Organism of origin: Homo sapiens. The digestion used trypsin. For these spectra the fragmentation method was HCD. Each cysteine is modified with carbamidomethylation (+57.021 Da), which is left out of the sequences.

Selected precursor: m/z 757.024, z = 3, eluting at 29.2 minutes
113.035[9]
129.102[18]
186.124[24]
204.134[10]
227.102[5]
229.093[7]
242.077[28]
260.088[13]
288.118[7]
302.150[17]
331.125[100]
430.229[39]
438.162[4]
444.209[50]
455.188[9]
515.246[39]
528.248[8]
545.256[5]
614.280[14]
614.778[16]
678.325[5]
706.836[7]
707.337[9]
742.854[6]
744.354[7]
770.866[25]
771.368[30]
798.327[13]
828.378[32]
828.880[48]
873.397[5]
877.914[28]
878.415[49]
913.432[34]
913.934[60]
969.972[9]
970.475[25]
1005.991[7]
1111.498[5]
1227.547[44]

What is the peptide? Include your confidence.
[Carbamyl]-SEALAVDGAGKPGAEEAQDPEGK [99%]

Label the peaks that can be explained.
204.134 y2; 430.229 y4; 545.256 y5; 744.354 y7; 873.397 y8; 1227.547 y12; 614.280 y12 2+; 678.325 y13 2+; 706.836 y14 2+; 770.866 y16 2+; 828.378 y17 2+; 877.914 y18 2+; 913.432 y19 2+; 969.972 y20 2+; 260.088 b2; 331.125 b3; 444.209 b4; 515.246 b5; 129.102 y1-H2O; 186.124 y2-H2O; 242.077 b2-H2O; 227.102 int. PE; 614.778 y12 2+ M+1; 707.337 y14 2+ M+1; 771.368 y16 2+ M+1; 828.880 y17 2+ M+1; 878.415 y18 2+ M+1; 913.934 y19 2+ M+1

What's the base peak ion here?
m/z 331.125 corresponds to b3, i.e. the first 3 residues (SEA), charge 1+.